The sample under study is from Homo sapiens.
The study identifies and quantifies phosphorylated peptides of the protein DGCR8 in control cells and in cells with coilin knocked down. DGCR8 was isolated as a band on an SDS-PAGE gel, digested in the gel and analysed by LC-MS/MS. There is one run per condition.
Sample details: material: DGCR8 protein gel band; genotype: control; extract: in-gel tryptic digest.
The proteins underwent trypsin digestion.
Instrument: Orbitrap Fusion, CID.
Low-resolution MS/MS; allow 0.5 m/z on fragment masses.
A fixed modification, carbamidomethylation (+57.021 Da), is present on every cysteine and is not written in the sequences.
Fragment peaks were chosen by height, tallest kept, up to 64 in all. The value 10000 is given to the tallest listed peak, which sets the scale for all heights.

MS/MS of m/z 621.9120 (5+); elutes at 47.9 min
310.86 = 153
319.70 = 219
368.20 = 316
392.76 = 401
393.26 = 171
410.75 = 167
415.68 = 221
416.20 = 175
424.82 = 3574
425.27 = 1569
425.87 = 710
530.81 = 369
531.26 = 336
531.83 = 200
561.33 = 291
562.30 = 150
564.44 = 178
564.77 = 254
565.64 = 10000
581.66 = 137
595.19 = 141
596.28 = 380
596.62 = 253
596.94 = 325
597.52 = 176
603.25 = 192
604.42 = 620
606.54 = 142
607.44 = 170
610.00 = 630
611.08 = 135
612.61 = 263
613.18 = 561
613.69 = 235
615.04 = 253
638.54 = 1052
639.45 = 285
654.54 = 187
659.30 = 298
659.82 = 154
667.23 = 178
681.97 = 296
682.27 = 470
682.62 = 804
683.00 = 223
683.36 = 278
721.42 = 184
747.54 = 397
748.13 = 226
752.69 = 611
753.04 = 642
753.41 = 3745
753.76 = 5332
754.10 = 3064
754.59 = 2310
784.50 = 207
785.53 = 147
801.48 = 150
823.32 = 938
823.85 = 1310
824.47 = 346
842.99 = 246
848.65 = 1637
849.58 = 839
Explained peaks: -
Top hit: no confident match